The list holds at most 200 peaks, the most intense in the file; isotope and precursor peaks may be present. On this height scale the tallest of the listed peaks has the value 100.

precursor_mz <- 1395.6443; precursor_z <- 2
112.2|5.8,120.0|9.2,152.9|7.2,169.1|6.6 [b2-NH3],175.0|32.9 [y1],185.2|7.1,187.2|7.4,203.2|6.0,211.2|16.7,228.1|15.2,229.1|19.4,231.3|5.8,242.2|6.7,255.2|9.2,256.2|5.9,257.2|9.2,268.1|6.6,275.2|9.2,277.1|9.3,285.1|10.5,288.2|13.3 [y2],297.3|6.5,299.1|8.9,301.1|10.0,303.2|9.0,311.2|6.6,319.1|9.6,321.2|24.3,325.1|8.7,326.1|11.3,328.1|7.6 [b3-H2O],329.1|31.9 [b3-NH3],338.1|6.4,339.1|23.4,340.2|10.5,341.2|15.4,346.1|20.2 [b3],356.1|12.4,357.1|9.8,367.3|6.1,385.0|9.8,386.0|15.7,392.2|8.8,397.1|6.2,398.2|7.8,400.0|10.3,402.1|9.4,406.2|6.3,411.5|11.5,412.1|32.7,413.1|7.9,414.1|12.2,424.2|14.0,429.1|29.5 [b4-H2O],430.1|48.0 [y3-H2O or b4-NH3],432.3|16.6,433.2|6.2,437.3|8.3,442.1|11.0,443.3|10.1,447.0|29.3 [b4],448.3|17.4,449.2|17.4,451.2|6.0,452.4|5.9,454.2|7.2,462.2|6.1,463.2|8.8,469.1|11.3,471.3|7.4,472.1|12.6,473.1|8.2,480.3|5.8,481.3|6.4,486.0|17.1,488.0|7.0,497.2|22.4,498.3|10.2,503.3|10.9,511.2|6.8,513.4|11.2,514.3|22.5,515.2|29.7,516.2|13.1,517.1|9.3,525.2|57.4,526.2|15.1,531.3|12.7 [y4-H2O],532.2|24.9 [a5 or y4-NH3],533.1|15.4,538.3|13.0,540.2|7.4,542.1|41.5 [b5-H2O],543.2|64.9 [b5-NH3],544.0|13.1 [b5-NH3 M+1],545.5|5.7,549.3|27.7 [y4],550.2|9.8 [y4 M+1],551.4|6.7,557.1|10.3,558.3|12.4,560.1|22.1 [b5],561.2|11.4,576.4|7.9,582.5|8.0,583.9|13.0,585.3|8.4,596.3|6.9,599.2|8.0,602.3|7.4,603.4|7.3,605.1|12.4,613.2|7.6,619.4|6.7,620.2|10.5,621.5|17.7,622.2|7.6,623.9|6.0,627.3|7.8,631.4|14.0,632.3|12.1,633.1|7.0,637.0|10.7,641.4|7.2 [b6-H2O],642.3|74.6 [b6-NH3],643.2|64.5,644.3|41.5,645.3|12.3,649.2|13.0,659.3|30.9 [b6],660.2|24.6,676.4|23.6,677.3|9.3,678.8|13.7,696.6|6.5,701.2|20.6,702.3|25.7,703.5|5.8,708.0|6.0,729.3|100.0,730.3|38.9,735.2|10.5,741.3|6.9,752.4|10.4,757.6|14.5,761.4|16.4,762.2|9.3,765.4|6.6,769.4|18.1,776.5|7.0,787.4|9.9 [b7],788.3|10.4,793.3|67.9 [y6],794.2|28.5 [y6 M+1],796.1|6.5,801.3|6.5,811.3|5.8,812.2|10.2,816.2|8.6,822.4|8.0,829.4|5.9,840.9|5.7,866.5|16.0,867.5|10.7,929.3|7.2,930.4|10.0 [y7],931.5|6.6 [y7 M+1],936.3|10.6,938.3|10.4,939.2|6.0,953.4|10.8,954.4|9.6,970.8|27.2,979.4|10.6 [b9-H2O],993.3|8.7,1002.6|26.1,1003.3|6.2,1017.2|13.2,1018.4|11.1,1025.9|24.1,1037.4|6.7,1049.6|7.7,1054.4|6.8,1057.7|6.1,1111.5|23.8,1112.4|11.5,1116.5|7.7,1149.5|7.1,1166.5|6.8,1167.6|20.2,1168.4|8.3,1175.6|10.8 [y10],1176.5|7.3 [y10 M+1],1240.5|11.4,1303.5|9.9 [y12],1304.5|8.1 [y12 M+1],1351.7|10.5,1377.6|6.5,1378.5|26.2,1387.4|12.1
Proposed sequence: QGC[Carbamidomethyl]TIVQPLDM[Oxidation]EVGAGTSHPM[Oxidation]TC[Carbamidomethyl]LR
Reliability: 99%
Chemical formula: C113H188N34O40S4
Precursor error: +4.9 ppm
Cleavages seen: 12 of 24
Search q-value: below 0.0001
Order taken from the database: Q1-C3, P8-V13, G14-A15, G16-S18, P20-M21, T22-C23

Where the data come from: The sample analysed here came from Salmonella phage SPN3US. Sample conditions: material: cells; medium: M9CA medium with glucose. Proteolysis was carried out with trypsin. MS/MS acquired on Orbitrap Fusion Lumos. Low-resolution MS/MS; allow 0.5 m/z on fragment masses.